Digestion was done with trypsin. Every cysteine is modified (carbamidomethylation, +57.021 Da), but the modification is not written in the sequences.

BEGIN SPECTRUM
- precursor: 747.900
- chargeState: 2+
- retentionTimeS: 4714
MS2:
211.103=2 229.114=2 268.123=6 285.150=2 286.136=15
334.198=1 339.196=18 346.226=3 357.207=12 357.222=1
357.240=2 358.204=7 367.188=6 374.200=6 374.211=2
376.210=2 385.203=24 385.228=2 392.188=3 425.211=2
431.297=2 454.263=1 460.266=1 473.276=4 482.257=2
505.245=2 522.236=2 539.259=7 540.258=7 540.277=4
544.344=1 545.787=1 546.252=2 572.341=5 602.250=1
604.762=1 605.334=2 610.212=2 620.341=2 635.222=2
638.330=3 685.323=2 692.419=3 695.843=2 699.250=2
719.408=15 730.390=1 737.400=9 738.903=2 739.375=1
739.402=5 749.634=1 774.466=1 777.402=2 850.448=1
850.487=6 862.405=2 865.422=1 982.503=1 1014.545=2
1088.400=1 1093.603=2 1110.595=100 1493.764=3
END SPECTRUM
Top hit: Q[Deamidated]VGVPYIVVFMNK
Assignment confidence: 0.99
Chemical formula: C71H111N15O18S
Monoisotopic mass: 1493.7952 Da
Explained intensity: 68%
Cleavages seen: 9 of 12
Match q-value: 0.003
Precursor neutral mass: 1493.785 Da
Peak annotations: 392.19: y3 +MNK | 539.26: y4 +F | 638.33: y5 +V | 737.40: y6 +V | 850.49: y7 +I | 1110.60: y9 +PY | 605.33: y10^2 +V | 229.11: b2 +Q[Deamidated]V | 286.14: b3 +G | 385.20: b4 +V | 482.26: b5 +P | 522.24: y4-NH3 | 211.10: b2-H2O | 268.12: b3-H2O | 367.19: b4-H2O | 357.21: a4 | 454.26: a5 | 738.90: parent-H2O^2 | 739.40: parent-NH3^2 | 572.34: internal PYIVV | 719.41: internal PYIVVF